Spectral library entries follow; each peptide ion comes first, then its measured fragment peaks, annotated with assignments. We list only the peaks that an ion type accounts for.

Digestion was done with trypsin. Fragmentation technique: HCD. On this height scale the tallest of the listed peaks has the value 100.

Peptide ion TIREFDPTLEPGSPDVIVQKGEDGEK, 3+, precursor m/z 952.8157
```text
129.10 (3.7) "y1-H2O"
147.11 (5.0) "y1"
155.08 (6.9) "internal PG"
187.14 (4.0) "a2"
213.09 (7.4) "internal DP"
242.11 (20.9) "internal PGS"
243.14 (3.2) "internal LE"
312.16 (9.4) "internal PDV"
333.18 (13.0) "y3"
425.24 (3.9) "internal PDVI"
441.23 (4.6) "internal PTLE"
448.20 (4.4) "y4"
454.19 (14.1) "internal PGSPD"
471.74 (11.5) "b8-H2O++"
480.74 (7.8) "b8++"
495.25 (4.5) "y9++"
528.28 (11.4) "b9-H2O++"
537.28 (6.3) "b9++"
551.79 (3.7) "y10++"
553.26 (6.5) "internal PGSPDV"
601.32 (6.4) "y11++"
601.81 (8.9) "b10++"
634.27 (18.4) "y6"
647.35 (4.7) "b5"
707.36 (33.3) "y13++"
741.88 (3.6) "y14-H2O++"
750.88 (7.6) "y14++"
762.37 (73.8) "b6"
818.91 (6.5) "y16-H2O++"
827.92 (61.1) "y16++"
872.41 (3.3) "y8-H2O"
873.40 (5.6) "y8-NH3"
877.93 (4.5) "b16++"
883.43 (5.0) "y17-H2O++"
890.42 (17.1) "y8"
892.44 (3.9) "y17++"
942.46 (13.7) "b8-H2O"
946.81 (5.1) "prec-H2O+++"
960.48 (28.6) "b8"
989.49 (28.8) "y9"
1045.56 (3.9) "a9"
1048.03 (8.0) "b19++"
1073.56 (26.0) "b9"
1102.57 (19.8) "y10"
1174.61 (9.6) "a10"
1201.65 (8.6) "y11"
1202.60 (100.0) "b10"
1262.63 (4.5) "b23++"
1316.66 (4.8) "y12"
1356.68 (5.7) "b12"
1413.72 (38.7) "y13"
1425.69 (3.5) "b13-H2O"
1443.71 (20.0) "b13"
1500.74 (3.4) "y14"
1557.78 (8.4) "y15"
1654.83 (37.6) "y16"
1783.88 (3.1) "y17"
```
Est. probability: 0.99

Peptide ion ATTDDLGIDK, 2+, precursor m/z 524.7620
```text
129.10 (8.8) "y1-H2O"
130.09 (9.9) "y1-NH3"
145.10 (68.0) "a2"
147.11 (13.9) "y1"
155.08 (12.0) "b2-H2O"
173.09 (46.6) "b2"
175.11 (11.7) "internal TT-CO"
185.09 (6.4) "internal TT-H2O"
189.09 (5.2) "internal TD-CO"
199.07 (2.7) "internal TD-H2O"
201.12 (2.1) "internal DL-CO"
203.10 (8.0) "internal TT"
217.08 (8.0) "internal TD"
229.12 (2.9) "internal DL"
244.13 (3.8) "y2-H2O"
256.13 (11.4) "b3-H2O"
262.14 (38.6) "y2"
286.14 (6.4) "internal DLG"
314.10 (3.2) "internal TDD-H2O"
332.11 (15.3) "internal TDD"
344.14 (2.6) "internal DDL"
375.22 (10.3) "y3"
399.22 (3.9) "internal DLGI"
401.17 (8.0) "internal DDLG"
429.71 (5.2) "y8-H2O++"
432.24 (38.6) "y4"
438.72 (5.0) "y8++"
445.19 (3.2) "internal TDDL"
480.24 (3.2) "y9-H2O++"
489.24 (2.2) "y9++"
515.75 (3.2) "prec-H2O++"
545.33 (30.7) "y5"
660.35 (34.4) "y6"
757.37 (2.5) "y7-H2O"
775.38 (60.4) "y7"
858.42 (6.3) "y8-H2O"
876.43 (100.0) "y8"
959.47 (2.4) "y9-H2O"
977.48 (10.4) "y9"
```
Est. probability: 0.99